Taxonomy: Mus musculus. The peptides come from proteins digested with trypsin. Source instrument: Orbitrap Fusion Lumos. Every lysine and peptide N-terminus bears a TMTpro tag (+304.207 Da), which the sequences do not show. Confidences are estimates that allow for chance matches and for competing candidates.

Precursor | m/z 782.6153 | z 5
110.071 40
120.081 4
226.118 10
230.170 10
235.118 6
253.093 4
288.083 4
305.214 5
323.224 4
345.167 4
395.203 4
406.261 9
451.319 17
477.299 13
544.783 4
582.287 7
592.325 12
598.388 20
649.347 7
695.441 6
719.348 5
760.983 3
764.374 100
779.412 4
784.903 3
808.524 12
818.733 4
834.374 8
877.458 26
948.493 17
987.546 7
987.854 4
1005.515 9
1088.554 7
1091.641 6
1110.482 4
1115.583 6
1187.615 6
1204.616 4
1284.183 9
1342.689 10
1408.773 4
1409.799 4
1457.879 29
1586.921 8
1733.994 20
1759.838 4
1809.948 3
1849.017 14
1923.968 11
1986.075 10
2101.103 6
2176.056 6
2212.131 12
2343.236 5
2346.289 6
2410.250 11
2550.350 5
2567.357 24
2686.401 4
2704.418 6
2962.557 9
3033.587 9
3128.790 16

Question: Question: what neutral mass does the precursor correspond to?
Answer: In daltons, 3908.040, from (m/z − 1.00728) × 5.

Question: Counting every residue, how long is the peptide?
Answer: 30 residues in total.

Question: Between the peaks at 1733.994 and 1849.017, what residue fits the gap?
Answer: Taking the difference yields 115.023, in agreement with aspartate (D), residue mass 115.027.

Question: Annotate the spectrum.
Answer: 451.319: y1 +K, 598.388: y2 +F, 808.524: y4 +PI, 1091.641: y7 +PGE, 1457.879: y10 +PLR, 1586.921: y11 +E, 1733.994: y12 +F, 1849.017: y13 +D, 1986.075: y14 +H, 2101.103: y15 +D, 2567.357: y19, 1284.183: y19++, 2704.418: y20 +H, 987.854: y23+++ +GTV, 406.261: b1 +T, 477.299: b2 +A, 592.325: b3 +D, 649.347: b4 +G, 764.374: b5 +D, 877.458: b6 +L, 948.493: b7 +A, 1005.515: b8 +G, 1342.689: b11 +TVH, 1923.968: b16, 2176.056: b18 +HD, 2212.131: y16-NH3, 2550.350: y19-NH3, 2686.401: y20-H2O, 1187.615: b10-H2O, 226.118: int(PQ), 235.118: int(HP), 253.093: int(DH), 288.083: int(DGD), 395.203: int(GTVH), 582.287: int(PQLQD), 719.348: int(PQLQDH), 110.071: imm H, 120.081: imm F, 305.214: intact tag

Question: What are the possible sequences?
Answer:
- TADGDLAGTVHPQLQDHDFEPLRPGEPIFK - near certain